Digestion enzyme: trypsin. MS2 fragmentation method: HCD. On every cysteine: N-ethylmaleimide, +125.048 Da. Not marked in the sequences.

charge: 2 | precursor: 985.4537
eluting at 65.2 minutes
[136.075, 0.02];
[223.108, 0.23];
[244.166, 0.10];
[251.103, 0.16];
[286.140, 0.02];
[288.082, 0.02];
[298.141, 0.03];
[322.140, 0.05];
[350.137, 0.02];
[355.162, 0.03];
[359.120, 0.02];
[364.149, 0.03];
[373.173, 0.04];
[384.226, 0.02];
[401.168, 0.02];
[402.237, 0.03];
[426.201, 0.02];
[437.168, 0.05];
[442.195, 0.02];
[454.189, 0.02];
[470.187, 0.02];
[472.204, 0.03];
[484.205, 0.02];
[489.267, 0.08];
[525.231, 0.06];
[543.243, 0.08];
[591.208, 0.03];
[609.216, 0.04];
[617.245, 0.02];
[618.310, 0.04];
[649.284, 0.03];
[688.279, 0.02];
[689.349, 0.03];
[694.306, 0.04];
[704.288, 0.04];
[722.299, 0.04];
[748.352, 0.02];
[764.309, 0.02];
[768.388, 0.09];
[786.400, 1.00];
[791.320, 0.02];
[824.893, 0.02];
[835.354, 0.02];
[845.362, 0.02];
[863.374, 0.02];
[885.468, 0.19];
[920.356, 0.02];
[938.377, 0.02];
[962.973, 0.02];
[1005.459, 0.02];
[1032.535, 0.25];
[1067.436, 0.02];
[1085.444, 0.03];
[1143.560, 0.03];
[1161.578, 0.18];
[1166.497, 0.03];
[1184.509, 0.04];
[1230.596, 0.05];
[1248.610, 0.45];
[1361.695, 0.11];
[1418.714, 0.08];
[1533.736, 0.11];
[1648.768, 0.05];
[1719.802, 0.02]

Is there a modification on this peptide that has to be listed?
No modifications to list.

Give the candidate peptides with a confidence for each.
SYADDGLSEFVPAESGTPK (0.99)

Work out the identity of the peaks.
Imm-Y (136.075), a2 (223.108), y2 (244.166), b2 (251.103), DGL internal (286.140), DDG internal (288.082), PAE internal (298.141), b3 (322.140), YAD internal (350.137), ADDG internal (359.120), SEF internal (364.149), DGLS internal (373.173), y4-H2O (384.226), DDGL internal (401.168), y4 (402.237), b4 (437.168), PAESG internal (442.195), y5 (489.267), PAESGT internal (543.243), b6-H2O (591.208), b6 (609.216), y6 (618.310), y7 (689.349), a7 (694.306), b7-H2O (704.288), b7 (722.299), y8-H2O (768.388), y8 (786.400), b8-H2O (791.320), y16++ (824.893), y9 (885.468), b9-H2O (920.356), b9 (938.377), y10 (1032.535), b10-H2O (1067.436), b10 (1085.444), y11-H2O (1143.560), y11 (1161.578), b11-H2O (1166.497), b11 (1184.509), y12-H2O (1230.596), y12 (1248.610), y13 (1361.695), y14 (1418.714), y15 (1533.736), y16 (1648.768), y17 (1719.802)

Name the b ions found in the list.
b2, b3, b4, b6, b7, b9, b10 and b11.

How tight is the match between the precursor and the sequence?
m/z calculated: 985.4549. Resulting error: -1.2 ppm.